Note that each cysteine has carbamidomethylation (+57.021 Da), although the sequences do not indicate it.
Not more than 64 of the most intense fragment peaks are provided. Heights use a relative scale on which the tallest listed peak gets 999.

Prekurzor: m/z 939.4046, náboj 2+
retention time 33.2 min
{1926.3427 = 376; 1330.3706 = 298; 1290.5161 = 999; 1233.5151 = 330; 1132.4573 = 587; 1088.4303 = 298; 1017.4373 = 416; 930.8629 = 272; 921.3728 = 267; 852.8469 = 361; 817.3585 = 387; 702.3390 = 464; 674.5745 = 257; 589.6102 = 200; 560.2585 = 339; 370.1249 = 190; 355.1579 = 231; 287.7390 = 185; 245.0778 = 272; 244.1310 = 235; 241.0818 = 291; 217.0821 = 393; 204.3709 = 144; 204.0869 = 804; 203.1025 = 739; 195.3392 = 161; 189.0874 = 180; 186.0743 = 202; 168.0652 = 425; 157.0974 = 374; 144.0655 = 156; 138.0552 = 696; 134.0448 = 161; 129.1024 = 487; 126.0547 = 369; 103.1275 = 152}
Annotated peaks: 203.1025 y2, 702.3390 y6, 817.3585 y7, 1017.4373 y9, 1132.4573 y10, 1233.5151 y11, 1290.5161 y12, 157.0974 b2, 244.1310 b3, 852.8469 y16-NH3^2+, 355.1579 b4-H2O, 129.1024 a2
Peptide call: GVSESQGTDAEDLRDDPS (90%)
Modifications: none
Formula: C73H116N22O36
Precursor mass error: +1.3 ppm
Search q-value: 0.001
Residues whose order the peaks leave open: G1-V2, E4-Q6, A10-E11, L13-D16, P17-S18

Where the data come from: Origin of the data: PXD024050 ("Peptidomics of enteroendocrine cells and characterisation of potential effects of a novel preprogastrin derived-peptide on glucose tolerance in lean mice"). The sample under study is from Mus musculus. The experiment did not involve protease digestion of the sample. Acquisition was done on Q Exactive.